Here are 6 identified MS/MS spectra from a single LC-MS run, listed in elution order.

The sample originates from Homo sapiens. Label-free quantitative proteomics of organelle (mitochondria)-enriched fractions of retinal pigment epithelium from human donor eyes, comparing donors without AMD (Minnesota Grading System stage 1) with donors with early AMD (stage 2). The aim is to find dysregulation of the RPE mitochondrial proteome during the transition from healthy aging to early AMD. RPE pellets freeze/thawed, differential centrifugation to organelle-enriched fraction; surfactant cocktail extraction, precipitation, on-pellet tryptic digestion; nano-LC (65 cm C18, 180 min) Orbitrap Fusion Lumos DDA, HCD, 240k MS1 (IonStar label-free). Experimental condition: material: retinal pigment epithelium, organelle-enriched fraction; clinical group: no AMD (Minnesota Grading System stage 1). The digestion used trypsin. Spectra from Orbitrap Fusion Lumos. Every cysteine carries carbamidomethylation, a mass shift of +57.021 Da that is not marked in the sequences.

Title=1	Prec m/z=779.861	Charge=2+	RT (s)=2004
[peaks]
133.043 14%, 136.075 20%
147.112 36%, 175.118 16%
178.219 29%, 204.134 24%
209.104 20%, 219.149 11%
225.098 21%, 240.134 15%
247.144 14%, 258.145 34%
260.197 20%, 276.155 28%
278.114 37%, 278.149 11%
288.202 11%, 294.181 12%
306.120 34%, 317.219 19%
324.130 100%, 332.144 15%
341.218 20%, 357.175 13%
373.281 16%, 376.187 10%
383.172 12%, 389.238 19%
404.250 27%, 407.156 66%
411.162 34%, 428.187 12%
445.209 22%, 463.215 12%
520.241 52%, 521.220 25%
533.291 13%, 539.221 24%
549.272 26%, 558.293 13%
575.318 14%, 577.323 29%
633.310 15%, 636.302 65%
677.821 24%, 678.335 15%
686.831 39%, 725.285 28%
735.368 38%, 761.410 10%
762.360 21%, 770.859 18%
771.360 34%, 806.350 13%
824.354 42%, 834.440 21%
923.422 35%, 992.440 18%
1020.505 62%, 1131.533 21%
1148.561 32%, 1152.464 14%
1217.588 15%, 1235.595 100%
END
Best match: DAHSQGEVVSCLEK
Confidence: high, 99%
PTMs: only the fixed ones
Identified fragments:
  133.043 imm C(cam)
  147.112 y1
  209.104 internal AH
  225.098 internal HS
  258.145 y2-18
  276.155 y2
  306.120 b3-18
  324.130 b3
  389.238 y3
  411.162 b4
  539.221 b5
  549.272 y4
  636.302 y5
  677.821 y12-18^2
  686.831 y12^2
  725.285 b7
  735.368 y6
  770.859 p-18^2
  806.350 b8-18
  824.354 b8
  834.440 y7
  923.422 b9
  992.440 b10-18
  1020.505 y9
  1131.533 y10-17
  1148.561 y10
  1152.464 b11-18
  1217.588 y11-18
  1235.595 y11

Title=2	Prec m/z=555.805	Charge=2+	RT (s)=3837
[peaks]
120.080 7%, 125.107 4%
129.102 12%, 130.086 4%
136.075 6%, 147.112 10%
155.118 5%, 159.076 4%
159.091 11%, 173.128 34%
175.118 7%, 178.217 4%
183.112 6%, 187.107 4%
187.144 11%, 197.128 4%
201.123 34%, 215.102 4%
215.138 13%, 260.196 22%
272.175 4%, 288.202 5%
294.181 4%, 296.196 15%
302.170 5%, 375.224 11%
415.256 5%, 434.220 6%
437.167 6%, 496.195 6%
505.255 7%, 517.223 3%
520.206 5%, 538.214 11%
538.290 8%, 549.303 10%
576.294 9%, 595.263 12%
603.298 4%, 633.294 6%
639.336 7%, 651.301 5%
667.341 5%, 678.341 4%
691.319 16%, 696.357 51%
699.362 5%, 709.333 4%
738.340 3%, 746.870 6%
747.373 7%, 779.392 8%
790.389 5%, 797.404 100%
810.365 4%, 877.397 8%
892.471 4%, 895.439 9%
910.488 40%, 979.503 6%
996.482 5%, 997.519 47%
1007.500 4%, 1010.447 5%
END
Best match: LSITGTYDLK
Confidence: high, 99%
PTMs: none
Identified fragments:
  129.102 y1-18
  130.086 y1-17
  136.075 imm Y
  147.112 y1
  159.076 internal TG
  173.128 a2
  183.112 b2-18
  187.144 internal IT-28
  197.128 internal IT-18
  201.123 b2
  215.138 internal IT
  260.196 y2
  296.196 b3-18
  302.170 internal SIT
  375.224 y3
  415.256 b4
  437.167 internal GTYD
  538.290 y4
  639.336 y5
  678.341 y6-18
  696.357 y6
  779.392 y7-18
  797.404 y7
  892.471 y8-18
  910.488 y8
  979.503 y9-18
  997.519 y9

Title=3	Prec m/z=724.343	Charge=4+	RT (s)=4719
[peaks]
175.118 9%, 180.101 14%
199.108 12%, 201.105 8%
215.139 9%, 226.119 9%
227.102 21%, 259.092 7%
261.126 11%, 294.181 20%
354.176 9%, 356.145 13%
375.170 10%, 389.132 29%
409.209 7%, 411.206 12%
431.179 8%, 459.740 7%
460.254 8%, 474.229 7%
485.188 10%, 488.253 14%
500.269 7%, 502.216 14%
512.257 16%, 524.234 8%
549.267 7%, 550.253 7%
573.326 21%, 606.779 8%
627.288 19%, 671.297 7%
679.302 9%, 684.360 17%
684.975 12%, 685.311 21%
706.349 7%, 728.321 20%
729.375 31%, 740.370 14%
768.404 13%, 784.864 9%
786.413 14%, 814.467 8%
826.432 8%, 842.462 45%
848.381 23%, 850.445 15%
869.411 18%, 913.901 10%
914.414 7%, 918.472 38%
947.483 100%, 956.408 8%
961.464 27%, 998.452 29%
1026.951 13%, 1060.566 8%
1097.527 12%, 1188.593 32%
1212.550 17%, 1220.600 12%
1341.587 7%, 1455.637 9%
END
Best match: LTQKEEIPEEELNEDVEEIDHAER
Confidence: high, 99%
PTMs: none
Identified fragments:
  175.118 y1
  215.139 b2
  356.145 internal PEE
  485.188 internal PEEE
  500.269 internal KEEI
  512.257 y4
  549.267 y9^2
  606.779 y10^2
  627.288 y5
  671.297 y11^2
  684.975 y17^3
  685.311 y17^3 13C
  728.321 y12^2
  729.375 b6
  740.370 y6
  784.864 y13^2
  814.467 a7
  842.462 b7
  869.411 y7
  913.901 y15^2
  998.452 y8
  1026.951 y17^2
  1097.527 y9
  1212.550 y10
  1341.587 y11
  1455.637 y12

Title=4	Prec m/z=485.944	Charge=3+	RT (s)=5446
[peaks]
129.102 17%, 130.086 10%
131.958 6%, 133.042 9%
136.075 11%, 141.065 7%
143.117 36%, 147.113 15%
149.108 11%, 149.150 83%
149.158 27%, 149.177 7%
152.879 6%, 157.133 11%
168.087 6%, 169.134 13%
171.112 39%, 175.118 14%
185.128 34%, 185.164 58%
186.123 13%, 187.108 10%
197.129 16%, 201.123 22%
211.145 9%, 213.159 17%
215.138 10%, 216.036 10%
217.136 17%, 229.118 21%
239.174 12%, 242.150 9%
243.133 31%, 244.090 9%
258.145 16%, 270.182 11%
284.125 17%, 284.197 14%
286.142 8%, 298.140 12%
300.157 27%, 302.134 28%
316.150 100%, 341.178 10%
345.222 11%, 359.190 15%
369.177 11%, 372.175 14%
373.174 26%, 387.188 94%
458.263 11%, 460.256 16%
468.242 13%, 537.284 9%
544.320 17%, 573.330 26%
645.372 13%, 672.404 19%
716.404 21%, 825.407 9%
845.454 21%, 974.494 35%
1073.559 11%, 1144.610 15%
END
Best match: LVVAVEEAFTHIK
Confidence: high, 99%
PTMs: none
Identified fragments:
  129.102 y1-18
  130.086 y1-17
  147.113 y1
  185.164 a2
  213.159 b2
  537.284 y9^2
  645.372 y5
  716.404 y6
  845.454 y7
  974.494 y8
  1073.559 y9
  1144.610 y10

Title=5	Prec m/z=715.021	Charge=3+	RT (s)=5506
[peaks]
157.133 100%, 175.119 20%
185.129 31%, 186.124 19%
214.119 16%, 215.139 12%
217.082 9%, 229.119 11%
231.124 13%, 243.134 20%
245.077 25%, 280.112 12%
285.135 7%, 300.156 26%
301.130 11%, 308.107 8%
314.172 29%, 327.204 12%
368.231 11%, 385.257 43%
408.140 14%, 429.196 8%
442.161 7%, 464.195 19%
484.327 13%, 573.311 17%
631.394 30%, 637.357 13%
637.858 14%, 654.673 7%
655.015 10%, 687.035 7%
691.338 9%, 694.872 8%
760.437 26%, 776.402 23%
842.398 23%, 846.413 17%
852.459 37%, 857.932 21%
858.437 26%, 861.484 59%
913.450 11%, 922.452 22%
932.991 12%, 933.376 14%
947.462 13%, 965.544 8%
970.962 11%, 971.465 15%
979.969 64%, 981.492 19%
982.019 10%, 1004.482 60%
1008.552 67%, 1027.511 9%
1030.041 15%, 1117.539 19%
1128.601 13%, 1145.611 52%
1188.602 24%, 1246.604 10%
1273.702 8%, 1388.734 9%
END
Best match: ALDEYYDKHFTEFVPLR
Confidence: high, 99%
PTMs: none
Identified fragments:
  157.133 a2
  175.119 y1
  185.129 b2
  217.082 internal DE-28
  229.119 internal LD
  245.077 internal DE
  285.135 internal HF
  300.156 b3
  368.231 y3-17
  385.257 y3
  408.140 internal DEY
  429.196 b4
  442.161 internal YYD
  484.327 y4
  573.311 y9^2
  631.394 y5
  637.357 y10^2
  637.858 y10^2 13C
  694.872 y11^2
  760.437 y6
  776.402 y12^2
  857.932 y13^2
  858.437 y13^2 13C
  861.484 y7
  913.450 y14-18^2
  922.452 y14^2
  970.962 y15-18^2
  979.969 y15^2
  1008.552 y8
  1027.511 y16-18^2
  1145.611 y9
  1273.702 y10
  1388.734 y11
Further peaks fit a co-eluting peptide: NWYLPAPEVSPR (2+, m/z 714.87): b2 301.130, b3 464.195, y8 852.459, y9 965.544, b8 971.465, y10 1128.601

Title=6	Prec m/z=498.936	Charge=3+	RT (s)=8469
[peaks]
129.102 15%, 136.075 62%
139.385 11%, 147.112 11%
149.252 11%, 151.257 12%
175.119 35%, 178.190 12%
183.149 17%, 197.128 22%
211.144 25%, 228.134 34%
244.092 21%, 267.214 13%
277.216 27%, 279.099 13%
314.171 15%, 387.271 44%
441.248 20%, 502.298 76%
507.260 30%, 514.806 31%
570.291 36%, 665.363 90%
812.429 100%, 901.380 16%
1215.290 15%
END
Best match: INVNEIFYDLVR
Confidence: high, 99%
PTMs: none
Identified fragments:
  136.075 imm Y
  175.119 y1
  228.134 b2
  244.092 internal NE
  279.099 internal YD
  387.271 y3
  441.248 b4
  502.298 y4
  570.291 b5
  665.363 y5
  812.429 y6